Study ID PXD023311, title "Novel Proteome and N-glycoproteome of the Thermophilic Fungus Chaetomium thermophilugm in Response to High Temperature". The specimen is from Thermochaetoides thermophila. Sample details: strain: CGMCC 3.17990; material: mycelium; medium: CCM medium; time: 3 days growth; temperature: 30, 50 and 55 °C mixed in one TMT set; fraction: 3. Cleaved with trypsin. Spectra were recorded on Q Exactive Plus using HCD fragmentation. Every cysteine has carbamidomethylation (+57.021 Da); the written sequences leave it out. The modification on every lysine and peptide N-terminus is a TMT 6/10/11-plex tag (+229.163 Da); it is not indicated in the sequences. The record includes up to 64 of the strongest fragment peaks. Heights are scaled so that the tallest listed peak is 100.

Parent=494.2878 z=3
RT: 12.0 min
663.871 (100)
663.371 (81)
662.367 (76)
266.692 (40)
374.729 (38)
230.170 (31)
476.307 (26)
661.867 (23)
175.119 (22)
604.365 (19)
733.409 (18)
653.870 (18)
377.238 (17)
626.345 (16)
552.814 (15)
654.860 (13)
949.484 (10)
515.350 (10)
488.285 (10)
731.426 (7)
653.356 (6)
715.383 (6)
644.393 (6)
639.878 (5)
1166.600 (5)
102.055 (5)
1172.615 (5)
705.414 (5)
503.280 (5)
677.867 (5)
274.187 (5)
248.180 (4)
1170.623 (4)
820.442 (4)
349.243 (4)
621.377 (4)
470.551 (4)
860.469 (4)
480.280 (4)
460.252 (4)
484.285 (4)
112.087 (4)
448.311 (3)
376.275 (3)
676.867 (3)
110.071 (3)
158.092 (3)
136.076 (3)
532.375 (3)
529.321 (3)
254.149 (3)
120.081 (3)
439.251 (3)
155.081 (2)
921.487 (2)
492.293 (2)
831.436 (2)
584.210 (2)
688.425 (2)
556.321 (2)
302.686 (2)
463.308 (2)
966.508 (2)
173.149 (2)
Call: FVQESEKR - 99%
Molecular formula: C60[13C]8H111N15[15N]2O19
Calculated mass: 1479.8451 Da
Intensity explained: 45%
Protein: RuvB-like helicase (CTHT_0006170, G0RYC2)
Protein positions: 441-448
Species: Chaetomium thermophilum
Residues the ladder does not order: none
What each peak is: y_1 175.119; y_2 532.375; y_2++ 266.692; y_4++ 374.729; y_5++ 439.251; y_6++ 503.280; y_7++ 552.814; b_1 377.238; b_2 476.307; b_3 604.365; b_4 733.409; b_5 820.442; b_6 949.484; b_7++ 653.870; y_1-NH3 158.092; y_2-NH3 515.350; y_3-NH3 644.393; y_4-NH3 731.426; y_5-NH3 860.469; a_1 349.243; a_2 448.311; a_4 705.414; a_6 921.487; precursor-H2O+++ 488.285; imm. E 102.055; imm. R-NH3 112.087; imm. F 120.081; cleaved tag 230.170